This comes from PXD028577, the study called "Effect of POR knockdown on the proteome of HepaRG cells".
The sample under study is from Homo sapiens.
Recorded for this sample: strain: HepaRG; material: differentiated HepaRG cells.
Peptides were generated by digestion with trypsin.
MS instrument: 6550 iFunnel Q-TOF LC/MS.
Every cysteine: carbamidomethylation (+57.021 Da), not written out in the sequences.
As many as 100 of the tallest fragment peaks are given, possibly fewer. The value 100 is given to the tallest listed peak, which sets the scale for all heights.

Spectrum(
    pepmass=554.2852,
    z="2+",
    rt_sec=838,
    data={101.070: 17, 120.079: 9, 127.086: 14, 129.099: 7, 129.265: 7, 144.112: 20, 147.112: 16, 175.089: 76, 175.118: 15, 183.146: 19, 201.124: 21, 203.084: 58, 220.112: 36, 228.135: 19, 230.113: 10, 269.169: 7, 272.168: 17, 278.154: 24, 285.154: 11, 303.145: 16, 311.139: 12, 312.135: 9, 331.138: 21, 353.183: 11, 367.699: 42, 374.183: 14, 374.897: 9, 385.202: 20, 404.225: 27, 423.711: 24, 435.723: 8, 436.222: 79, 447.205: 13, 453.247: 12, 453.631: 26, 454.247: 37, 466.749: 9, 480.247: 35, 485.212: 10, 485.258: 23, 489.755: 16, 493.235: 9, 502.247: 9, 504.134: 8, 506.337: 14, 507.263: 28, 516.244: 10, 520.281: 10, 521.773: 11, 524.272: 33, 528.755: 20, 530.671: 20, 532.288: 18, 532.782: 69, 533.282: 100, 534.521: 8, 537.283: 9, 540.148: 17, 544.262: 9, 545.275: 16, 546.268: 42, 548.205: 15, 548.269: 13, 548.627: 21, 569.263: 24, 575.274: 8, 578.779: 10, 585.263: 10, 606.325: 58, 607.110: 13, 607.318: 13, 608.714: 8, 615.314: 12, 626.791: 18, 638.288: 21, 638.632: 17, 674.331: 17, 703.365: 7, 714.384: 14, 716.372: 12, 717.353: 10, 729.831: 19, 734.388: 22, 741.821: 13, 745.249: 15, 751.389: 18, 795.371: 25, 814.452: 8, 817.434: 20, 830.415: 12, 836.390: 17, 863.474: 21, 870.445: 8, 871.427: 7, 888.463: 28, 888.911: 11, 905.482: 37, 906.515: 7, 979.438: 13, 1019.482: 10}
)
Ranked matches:
1. AMK[Carbamyl]QVAGTMK [90%]
Mass error: -1.6 ppm
Bonds covered: 7 of 9
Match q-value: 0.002
Taxon: Homo sapiens
Measured neutral mass: 1106.556 Da
Order taken from the database: A1-M2, G7-T8
Ions assigned: {"101.070": "Q immonium", "147.112": "y1", "175.089": "a2", "203.084": "b2", "228.135": "internal-VAG", "230.113": "internal-AGT", "278.154": "y2", "367.699": "y7^2", "374.183": "b3", "436.222": "y4", "453.247": "y8^2", "485.212": "b4-NH3", "502.247": "b4", "507.263": "y5", "545.275": "precursor-H2O^2", "606.325": "y6", "716.372": "y7-H2O", "717.353": "y7-NH3", "734.388": "y7", "830.415": "b8", "888.463": "y8-NH3", "905.482": "y8", "1019.482": "y9-NH3"}